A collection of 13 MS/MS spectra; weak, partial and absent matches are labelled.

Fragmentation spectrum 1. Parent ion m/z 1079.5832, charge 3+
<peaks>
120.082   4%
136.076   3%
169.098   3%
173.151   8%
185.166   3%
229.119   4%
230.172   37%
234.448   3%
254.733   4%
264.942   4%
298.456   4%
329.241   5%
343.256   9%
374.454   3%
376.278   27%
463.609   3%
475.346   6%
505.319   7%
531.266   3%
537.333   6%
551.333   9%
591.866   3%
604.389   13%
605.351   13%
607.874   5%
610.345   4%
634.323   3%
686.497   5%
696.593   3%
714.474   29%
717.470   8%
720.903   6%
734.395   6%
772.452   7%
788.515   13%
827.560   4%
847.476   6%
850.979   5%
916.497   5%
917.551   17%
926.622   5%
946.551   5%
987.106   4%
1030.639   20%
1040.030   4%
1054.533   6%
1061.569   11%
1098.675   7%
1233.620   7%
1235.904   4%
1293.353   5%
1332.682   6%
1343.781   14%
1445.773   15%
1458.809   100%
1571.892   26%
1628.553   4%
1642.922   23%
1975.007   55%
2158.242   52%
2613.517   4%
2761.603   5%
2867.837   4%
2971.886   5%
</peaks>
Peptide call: [+229.1629]-VK[+229.1629]PC[+57.0215]GTLEDLAGC[+57.0215]DMVLEAIVEK[+229.1629] via the M+2 peak
Match probability: 99%
Also possible: n/a
Modified residues: a TMT 6/10/11-plex tag on the N-terminus, a TMT 6/10/11-plex tag on K2, carbamidomethylation on C4, carbamidomethylation on C13 and a TMT 6/10/11-plex tag on K23
Chemical formula: C132[13C]12H243N30[15N]3O43S3
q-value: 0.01
Precursor neutral mass: 3235.728 Da (M+2 peak)
Residues whose order the peaks leave open: P3-T6, G12-D14, M15-V16
Matched peaks:
229.119	DL internal
230.172	tag ion
329.241	b1
376.278	y1
505.319	y2
551.333	b6 2+
604.389	y3
607.874	b7 2+
686.497	b2
717.470	y4
720.903	b9-H2O 2+
788.515	y5
917.551	y6
1030.639	y7
1343.781	b8
1458.809	b9
1571.892	b10
1642.922	b11
1975.007	b14

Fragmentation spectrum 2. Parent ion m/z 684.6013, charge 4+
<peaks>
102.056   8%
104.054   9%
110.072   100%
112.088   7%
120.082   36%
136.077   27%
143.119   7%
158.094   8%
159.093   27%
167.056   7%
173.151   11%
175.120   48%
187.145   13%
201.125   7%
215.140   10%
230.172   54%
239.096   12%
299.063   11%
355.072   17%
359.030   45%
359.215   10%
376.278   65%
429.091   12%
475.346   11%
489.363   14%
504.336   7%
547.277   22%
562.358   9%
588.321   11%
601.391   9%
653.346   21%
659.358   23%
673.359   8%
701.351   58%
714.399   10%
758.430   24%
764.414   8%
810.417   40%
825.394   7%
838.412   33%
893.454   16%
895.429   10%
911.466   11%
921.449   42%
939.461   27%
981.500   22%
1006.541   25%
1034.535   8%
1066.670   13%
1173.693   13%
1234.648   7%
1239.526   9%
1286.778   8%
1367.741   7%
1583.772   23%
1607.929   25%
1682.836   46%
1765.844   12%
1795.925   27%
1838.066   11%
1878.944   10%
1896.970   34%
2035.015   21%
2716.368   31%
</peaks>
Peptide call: [+229.1629]-EMGPGHTIVTLLC[+57.0215]DRGDLYMAR via the M+1 peak
Match probability: 99%
Also possible: n/a
Modified residues: a TMT 6/10/11-plex tag on the N-terminus and carbamidomethylation on C13
Chemical formula: C114[13C]4H193N32[15N]O35S3
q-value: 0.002
Precursor neutral mass: 2734.376 Da (M+1 peak)
Residues whose order the peaks leave open: M2-G3, P4-G5, T10-D14, G16-D17, L18-A21
Matched peaks:
102.056	immonium E
104.054	immonium M
110.072	immonium H
112.088	immonium R-NH3
136.077	immonium Y
158.094	y1-NH3
175.120	y1
187.145	TI-CO internal
201.125	VT internal
215.140	TI internal
230.172	tag ion
359.215	b1
547.277	b3
653.346	y5
673.359	a5
701.351	b5
810.417	a6
825.394	y7
838.412	b6
911.466	a7
921.449	b7-H2O
939.461	b7
981.500	y8
1034.535	b8-H2O
1234.648	b10-H2O
1239.526	y10-NH3
1583.772	y13
1682.836	y14
1795.925	y15
1896.970	y16

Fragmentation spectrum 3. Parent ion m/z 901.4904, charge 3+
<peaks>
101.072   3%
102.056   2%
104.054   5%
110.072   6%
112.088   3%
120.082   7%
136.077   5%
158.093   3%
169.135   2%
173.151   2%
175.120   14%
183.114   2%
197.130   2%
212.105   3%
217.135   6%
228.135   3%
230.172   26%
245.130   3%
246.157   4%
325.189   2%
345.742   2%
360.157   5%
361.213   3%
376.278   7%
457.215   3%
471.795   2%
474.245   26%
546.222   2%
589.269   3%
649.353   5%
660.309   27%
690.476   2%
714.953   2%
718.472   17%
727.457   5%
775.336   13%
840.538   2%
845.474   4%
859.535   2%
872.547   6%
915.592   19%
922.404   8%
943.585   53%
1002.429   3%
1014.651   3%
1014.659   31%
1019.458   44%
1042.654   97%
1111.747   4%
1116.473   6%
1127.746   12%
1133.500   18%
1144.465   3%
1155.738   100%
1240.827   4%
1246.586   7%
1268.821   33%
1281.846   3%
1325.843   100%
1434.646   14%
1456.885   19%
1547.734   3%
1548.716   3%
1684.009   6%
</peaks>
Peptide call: [+229.1629]-MK[+229.1629]PGAVLIGMLNPFDADNNAR
Match probability: 99%
Also possible: n/a
Modified residues: a TMT 6/10/11-plex tag on the N-terminus and a TMT 6/10/11-plex tag on K2
Chemical formula: C113[13C]8H198N30[15N]2O33S2
Error: +1.6 ppm
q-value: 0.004
Precursor neutral mass: 2701.449 Da
Cleavage: one end was not made by the enzyme
Residues whose order the peaks leave open: P3-G4
Matched peaks:
104.054	immonium M
112.088	immonium R-NH3
120.082	immonium F
158.093	y1-NH3
175.120	y1
212.105	NP internal
217.135	PF-CO internal
228.135	LN internal
230.172	tag ion
245.130	PF internal
246.157	y2
325.189	LNP internal
360.157	PFD internal
361.213	b1
457.215	y4-NH3
474.245	y4
546.222	PFDAD internal
589.269	y5
660.309	y6
690.476	a2
718.472	b2
775.336	y7
872.547	b4
915.592	a5
922.404	y8
943.585	b5
1002.429	y9-NH3
1014.659	a6
1019.458	y9
1042.654	b6
1116.473	y10-NH3
1127.746	a7
1133.500	y10
1155.738	b7
1240.827	a8
1246.586	y11
1268.821	b8
1325.843	b9
1434.646	y13
1456.885	b10
1547.734	y14
1684.009	b12

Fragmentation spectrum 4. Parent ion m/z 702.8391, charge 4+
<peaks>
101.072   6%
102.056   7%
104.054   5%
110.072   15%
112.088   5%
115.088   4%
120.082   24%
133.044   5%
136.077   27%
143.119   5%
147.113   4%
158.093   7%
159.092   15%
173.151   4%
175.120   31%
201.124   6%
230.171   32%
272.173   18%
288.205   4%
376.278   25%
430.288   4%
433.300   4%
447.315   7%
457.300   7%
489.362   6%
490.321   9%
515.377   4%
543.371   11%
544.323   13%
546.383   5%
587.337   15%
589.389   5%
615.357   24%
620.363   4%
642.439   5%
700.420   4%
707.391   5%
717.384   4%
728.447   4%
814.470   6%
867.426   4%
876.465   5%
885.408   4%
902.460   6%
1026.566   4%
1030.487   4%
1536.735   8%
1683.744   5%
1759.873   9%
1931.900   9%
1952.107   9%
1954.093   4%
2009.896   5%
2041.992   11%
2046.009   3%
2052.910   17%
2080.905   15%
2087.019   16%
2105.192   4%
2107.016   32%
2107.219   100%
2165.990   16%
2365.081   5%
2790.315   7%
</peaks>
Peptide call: [+229.1629]-GLGYSC[+57.0215]YIEAC[+57.0215]GLAPSNIAGALGAR plus a calcium ion in place of two protons (+37.947 Da), site not determined
Match probability: 40%
Also possible: another sequence or form (60%)
Precursor neutral mass: 2807.327 Da
Matched peaks:
112.088	immonium R-NH3
133.044	immonium C(cam)
136.077	immonium Y
158.093	y1-NH3
175.120	y1
230.171	tag ion
457.300	b3
544.323	y6
615.357	y7
620.363	b4
707.391	b5
728.447	y8
867.426	b6
1026.566	y11
1030.487	b7
2052.910	a17
2080.905	b17

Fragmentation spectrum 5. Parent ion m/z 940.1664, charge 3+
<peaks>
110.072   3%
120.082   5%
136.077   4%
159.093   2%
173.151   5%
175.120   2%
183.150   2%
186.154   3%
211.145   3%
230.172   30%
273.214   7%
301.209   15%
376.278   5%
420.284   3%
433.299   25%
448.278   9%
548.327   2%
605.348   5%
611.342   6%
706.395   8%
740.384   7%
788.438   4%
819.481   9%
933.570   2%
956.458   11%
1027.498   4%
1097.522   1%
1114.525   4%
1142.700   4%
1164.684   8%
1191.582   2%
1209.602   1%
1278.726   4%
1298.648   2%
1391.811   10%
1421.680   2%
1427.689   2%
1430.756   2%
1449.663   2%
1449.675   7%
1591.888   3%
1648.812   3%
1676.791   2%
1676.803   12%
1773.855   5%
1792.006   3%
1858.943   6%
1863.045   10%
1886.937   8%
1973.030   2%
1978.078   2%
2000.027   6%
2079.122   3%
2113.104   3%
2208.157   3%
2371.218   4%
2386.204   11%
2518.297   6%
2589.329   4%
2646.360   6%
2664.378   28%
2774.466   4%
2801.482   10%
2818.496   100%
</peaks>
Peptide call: unknown
Precursor neutral mass: 2817.477 Da

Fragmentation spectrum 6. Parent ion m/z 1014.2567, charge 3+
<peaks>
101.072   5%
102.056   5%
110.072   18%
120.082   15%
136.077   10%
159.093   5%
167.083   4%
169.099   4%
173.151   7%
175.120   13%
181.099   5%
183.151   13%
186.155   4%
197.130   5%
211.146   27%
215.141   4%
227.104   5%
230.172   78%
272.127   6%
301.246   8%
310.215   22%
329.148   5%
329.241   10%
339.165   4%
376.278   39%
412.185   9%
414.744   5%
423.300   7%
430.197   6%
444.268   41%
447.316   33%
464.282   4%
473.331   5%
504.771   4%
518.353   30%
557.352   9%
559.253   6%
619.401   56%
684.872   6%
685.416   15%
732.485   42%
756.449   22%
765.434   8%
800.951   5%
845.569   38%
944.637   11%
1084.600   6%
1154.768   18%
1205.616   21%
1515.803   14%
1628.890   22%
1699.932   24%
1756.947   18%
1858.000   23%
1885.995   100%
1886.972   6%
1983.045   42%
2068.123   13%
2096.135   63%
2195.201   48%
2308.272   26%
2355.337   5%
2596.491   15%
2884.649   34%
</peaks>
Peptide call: [+229.1629]-VDLQAPTREEFLAGEPLVILTAAK[+229.1629] via the M+1 peak
Match probability: 99%
Also possible: n/a
Modified residues: a TMT 6/10/11-plex tag on the N-terminus and a TMT 6/10/11-plex tag on K24
Chemical formula: C133[13C]8H233N31[15N]2O40
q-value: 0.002
Precursor neutral mass: 3039.748 Da (M+1 peak)
Residues whose order the peaks leave open: P6-E10
Matched peaks:
101.072	immonium Q
102.056	immonium E
120.082	immonium F
169.099	AP internal
183.151	PL-CO internal
197.130	LT-H2O internal
211.146	PL internal
215.141	LT internal
227.104	EP internal
230.172	tag ion
301.246	a1
310.215	PLV internal
329.241	b1
376.278	y1
423.300	PLVI internal
444.268	b2
447.316	y2
518.353	y3
557.352	b3
619.401	y4
684.872	b10 2+
685.416	b4
732.485	y5
756.449	b5
845.569	y6
944.637	y7
1154.768	y9
1515.803	b11
1628.890	b12
1699.932	b13
1756.947	b14
1858.000	a15
1885.995	b15
1983.045	b16
2096.135	b17
2195.201	b18
2308.272	b19
2355.337	y20
2596.491	y22

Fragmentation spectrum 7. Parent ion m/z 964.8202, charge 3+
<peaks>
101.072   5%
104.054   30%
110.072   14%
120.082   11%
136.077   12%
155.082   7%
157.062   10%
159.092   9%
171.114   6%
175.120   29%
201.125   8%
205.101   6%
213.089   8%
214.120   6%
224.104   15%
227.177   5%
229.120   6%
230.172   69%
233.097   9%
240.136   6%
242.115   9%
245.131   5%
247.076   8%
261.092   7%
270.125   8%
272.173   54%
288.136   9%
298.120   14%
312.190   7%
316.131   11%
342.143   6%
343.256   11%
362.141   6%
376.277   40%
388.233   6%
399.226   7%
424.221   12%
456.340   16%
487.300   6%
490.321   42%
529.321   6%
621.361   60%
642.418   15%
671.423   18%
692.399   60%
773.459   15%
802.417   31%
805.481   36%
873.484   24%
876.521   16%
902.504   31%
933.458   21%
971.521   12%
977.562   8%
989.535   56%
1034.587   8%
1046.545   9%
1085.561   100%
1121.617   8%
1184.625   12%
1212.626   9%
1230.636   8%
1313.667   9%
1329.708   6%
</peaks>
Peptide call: [+229.1629]-LIWMESPGSVTM[+15.9949]EVPDSDAIVAAAR via the M+2 peak
Match probability: 98%
Also possible: n/a
Modified residues: a TMT 6/10/11-plex tag on the N-terminus and oxidation on M12
Chemical formula: C123[13C]4H205N30[15N]O41S2
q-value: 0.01
Precursor neutral mass: 2891.439 Da (M+2 peak)
Residues whose order the peaks leave open: P7-S9, T11-M12, P15-D16, S17-D18, A19-I20
Matched peaks:
104.054	immonium M
159.092	immonium W
175.120	y1
214.120	AAA internal
224.104	SPG-H2O internal
230.172	tag ion
242.115	SPG internal
343.256	b1
388.233	y4
399.226	DAIV internal
456.340	b2
487.300	y5
642.418	b3
671.423	y7
773.459	b4
873.484	y9
902.504	b5
971.521	b6-H2O
989.535	b6
1085.561	y11
1184.625	y12
1212.626	b9-H2O
1230.636	b9
1313.667	y13
1329.708	b10

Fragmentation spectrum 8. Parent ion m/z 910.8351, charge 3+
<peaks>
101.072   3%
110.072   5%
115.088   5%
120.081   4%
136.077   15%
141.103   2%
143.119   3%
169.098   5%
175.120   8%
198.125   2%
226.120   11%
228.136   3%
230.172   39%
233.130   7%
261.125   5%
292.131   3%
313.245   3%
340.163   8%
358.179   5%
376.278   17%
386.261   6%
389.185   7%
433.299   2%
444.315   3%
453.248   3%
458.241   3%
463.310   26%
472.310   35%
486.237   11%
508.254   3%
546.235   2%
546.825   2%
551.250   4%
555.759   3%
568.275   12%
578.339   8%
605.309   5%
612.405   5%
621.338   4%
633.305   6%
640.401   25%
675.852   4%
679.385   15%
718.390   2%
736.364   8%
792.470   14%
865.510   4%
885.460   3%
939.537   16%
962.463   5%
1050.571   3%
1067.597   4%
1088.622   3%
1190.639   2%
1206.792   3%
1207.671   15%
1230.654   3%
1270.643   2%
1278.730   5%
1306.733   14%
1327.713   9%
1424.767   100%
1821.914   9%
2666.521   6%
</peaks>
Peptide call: NK[+229.1629]PAPQNLDVPPYQFLTDSK[+229.1629]
Match probability: 99%
Also possible: n/a
Modified residues: a TMT 6/10/11-plex tag on K2 and a TMT 6/10/11-plex tag on K20
Chemical formula: C119[13C]8H198N28[15N]2O36
Error: +1.5 ppm
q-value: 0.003
Precursor neutral mass: 2729.483 Da
Residues whose order the peaks leave open: N1-K2, P3-A4, P5-Q6, N7-L8
Matched peaks:
101.072	immonium Q
120.081	immonium F
136.077	immonium Y
141.103	PA-CO internal
169.098	PA internal
198.125	PQ-CO internal
226.120	PQ internal
228.136	NL internal
230.172	tag ion
233.130	PY-CO internal
261.125	PY internal
292.131	YQ internal
340.163	PQN internal
358.179	PPY internal
376.278	y1
389.185	PYQ internal
444.315	a2
453.248	PQNL internal
463.310	y2
472.310	b2
486.237	PPYQ internal
508.254	PAPQN internal
546.825	b8 2+
568.275	PQNLD internal
578.339	y3
612.405	a4
621.338	PAPQNL internal
633.305	PPYQF internal
640.401	b4
679.385	y4
792.470	y5
865.510	b6
939.537	y6
1050.571	y7-NH3
1067.597	y7
1190.639	b9-NH3
1207.671	b9
1230.654	y8
1306.733	b10
1327.713	y9
1424.767	y10

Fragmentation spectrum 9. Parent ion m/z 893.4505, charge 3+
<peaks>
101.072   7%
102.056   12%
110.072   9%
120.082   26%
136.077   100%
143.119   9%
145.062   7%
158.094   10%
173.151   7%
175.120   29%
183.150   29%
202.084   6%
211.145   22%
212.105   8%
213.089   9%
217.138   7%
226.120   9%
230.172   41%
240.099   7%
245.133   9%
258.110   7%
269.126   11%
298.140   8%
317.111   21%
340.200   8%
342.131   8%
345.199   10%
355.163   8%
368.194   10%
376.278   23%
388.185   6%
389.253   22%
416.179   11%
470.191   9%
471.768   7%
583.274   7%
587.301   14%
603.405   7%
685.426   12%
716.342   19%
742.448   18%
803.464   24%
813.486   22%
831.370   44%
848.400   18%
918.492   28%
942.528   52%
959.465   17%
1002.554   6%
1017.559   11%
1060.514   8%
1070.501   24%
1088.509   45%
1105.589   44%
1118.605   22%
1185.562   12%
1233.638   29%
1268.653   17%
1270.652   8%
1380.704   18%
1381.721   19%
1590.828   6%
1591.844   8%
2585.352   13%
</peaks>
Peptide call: DNQEDK[+229.1629]EPLFDTVDTVVDTLR
Match probability: 99%
Also possible: n/a
Modified residues: a TMT 6/10/11-plex tag on K6
Chemical formula: C112[13C]4H185N28[15N]O43
Error: +0.4 ppm
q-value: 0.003
Precursor neutral mass: 2677.330 Da
Residues whose order the peaks leave open: D1-K6, T15-D18, T19-L20
Matched peaks:
101.072	immonium Q
102.056	immonium E
120.082	immonium F
158.094	y1-NH3
175.120	y1
202.084	a2
230.172	tag ion
389.253	y3
803.464	y7
918.492	y8
959.465	b6
1017.559	y9
1060.514	a7
1070.501	b7-H2O
1088.509	b7
1118.605	y10
1185.562	b8
1233.638	y11
1380.704	y12
1590.828	y14
1591.844	y14 isotope

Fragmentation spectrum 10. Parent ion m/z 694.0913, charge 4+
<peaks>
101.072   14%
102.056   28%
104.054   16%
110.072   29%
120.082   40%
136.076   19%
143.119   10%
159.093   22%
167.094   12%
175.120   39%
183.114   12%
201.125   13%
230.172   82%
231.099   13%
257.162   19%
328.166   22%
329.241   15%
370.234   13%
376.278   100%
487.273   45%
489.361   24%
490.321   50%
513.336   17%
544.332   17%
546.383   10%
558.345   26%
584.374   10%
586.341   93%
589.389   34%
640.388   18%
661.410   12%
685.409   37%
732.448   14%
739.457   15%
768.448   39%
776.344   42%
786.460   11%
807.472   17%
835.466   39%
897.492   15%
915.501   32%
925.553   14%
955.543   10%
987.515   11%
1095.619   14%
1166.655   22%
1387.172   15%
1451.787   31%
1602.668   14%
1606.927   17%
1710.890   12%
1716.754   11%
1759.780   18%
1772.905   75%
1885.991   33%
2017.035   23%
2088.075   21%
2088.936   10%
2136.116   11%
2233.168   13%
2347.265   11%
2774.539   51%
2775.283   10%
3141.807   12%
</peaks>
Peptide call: [+229.1629]-EAGVVTEVIAVSC[+57.0215]GVTQC[+57.0215]QETLR plus a potassium ion in place of a proton (+37.956 Da), site not determined
Match probability: 40%
Also possible: another sequence or form (60%)
Precursor neutral mass: 2772.336 Da
Matched peaks:
101.072	immonium Q
102.056	immonium E
175.120	y1
230.172	tag ion
487.273	b3
558.345	a4
586.341	b4
685.409	b5
768.448	b6-H2O
786.460	b6
897.492	b7-H2O
915.501	b7
1387.172	precursor 2+
1759.780	y15
2088.936	y18

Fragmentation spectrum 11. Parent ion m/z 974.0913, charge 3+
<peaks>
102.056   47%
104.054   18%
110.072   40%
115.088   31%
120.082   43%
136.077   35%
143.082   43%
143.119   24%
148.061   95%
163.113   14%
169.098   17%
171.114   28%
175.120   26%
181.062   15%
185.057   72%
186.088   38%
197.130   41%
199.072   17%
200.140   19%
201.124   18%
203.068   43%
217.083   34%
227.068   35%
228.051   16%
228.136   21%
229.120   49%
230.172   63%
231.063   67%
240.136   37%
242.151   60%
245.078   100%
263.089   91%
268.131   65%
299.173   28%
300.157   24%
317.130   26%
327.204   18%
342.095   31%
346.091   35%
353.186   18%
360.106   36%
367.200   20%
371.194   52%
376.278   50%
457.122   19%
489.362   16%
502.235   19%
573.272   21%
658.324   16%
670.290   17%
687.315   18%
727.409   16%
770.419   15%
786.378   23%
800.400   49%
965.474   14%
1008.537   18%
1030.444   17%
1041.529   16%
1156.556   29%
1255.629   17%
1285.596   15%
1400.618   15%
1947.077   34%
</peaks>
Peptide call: AAVEMANLVAALDSLRGQEDEDEDDDE
Match probability: 90%
Also possible: n/a
Modified residues: none
Chemical formula: C117H186N32O53S
Error: -1.5 ppm
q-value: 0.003
Precursor neutral mass: 2919.252 Da
Residues whose order the peaks leave open: V9-D25
Matched peaks:
102.056	immonium E
104.054	immonium M
115.088	a2
143.082	b2
148.061	y1
242.151	b3
245.078	y2-H2O
263.089	y2
299.173	ANL internal
300.157	AVE internal
317.130	MAN internal
327.204	NLV internal
346.091	DDD internal
353.186	b4-H2O
360.106	y3-H2O
371.194	b4
502.235	b5
573.272	b6
670.290	b7-NH3
687.315	b7
800.400	b8

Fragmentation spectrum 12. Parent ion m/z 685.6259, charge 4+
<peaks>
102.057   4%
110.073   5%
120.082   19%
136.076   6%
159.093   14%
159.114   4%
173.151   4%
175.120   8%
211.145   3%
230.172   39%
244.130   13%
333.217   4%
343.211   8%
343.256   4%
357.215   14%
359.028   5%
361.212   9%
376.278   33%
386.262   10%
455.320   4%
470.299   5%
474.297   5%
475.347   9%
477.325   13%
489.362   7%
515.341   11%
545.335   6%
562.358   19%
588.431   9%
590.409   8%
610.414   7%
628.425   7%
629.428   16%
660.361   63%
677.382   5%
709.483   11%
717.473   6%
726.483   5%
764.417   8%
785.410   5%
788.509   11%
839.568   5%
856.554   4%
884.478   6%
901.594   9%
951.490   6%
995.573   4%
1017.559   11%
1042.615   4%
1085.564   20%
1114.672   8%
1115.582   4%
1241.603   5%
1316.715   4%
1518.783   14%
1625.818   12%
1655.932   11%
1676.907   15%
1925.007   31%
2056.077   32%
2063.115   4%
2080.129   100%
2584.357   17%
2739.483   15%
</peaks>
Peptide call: [+229.1629]-MLADPK[+229.1629]PASLGDIWSDWK[+229.1629], carrying a sodium ion in place of a proton (+21.982 Da) at an undetermined site
Match probability: 90%
Also possible: n/a
Precursor neutral mass: 2738.474 Da
Matched peaks:
159.093	immonium W
230.172	tag ion
333.217	a1
361.212	b1
376.278	y1
474.297	b2
545.335	b3
562.358	y2
660.361	b4
677.382	y3
764.417	y4
1114.672	b6
1625.818	y12
1676.907	b12
2063.115	b15
2080.129	y14
2739.483	precursor

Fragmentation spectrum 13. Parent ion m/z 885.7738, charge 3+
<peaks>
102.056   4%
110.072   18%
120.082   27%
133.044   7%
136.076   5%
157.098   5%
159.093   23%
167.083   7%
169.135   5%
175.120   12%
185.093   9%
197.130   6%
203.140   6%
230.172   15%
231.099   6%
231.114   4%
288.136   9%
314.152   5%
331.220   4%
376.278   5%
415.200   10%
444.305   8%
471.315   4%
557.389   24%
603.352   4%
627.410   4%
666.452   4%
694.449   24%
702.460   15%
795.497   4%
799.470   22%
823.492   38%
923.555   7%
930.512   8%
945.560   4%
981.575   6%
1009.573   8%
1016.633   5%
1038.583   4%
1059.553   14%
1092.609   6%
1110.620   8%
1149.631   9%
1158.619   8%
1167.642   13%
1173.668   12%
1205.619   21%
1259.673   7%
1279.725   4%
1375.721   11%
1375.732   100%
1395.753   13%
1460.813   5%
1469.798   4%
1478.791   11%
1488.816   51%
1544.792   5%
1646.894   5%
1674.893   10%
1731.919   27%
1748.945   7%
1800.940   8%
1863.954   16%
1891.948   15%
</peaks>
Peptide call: [+229.1629]-K[+229.1629]DWGVESDLWGC[+57.0215]PSFTELA
Match probability: 99%
Also possible: n/a
Modified residues: a TMT 6/10/11-plex tag on the N-terminus, a TMT 6/10/11-plex tag on K1 and carbamidomethylation on C12
Chemical formula: C115[13C]8H181N25[15N]2O36S
Error: -3.6 ppm
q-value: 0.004
Precursor neutral mass: 2654.300 Da
Cleavage: one end was not made by the enzyme
Residues whose order the peaks leave open: K1-D2, W3-G4, V5-E6, S7-D8, P13-E17, L18-A19
Matched peaks:
102.056	immonium E
120.082	immonium F
133.044	immonium C(cam)
159.093	immonium W
203.140	y2
230.172	tag ion
415.200	DLW internal
702.460	b2
945.560	b4
1173.668	b6
1375.721	b8
1460.813	a9
1488.816	b9
1646.894	a10
1674.893	b10
1731.919	b11
1863.954	a12
1891.948	b12

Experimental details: This one is from Cupriavidus necator H16. Enzyme: trypsin. Recorded on Q Exactive. Where isotope peaks gave a fragment's charge, it was converted to its singly charged m/z.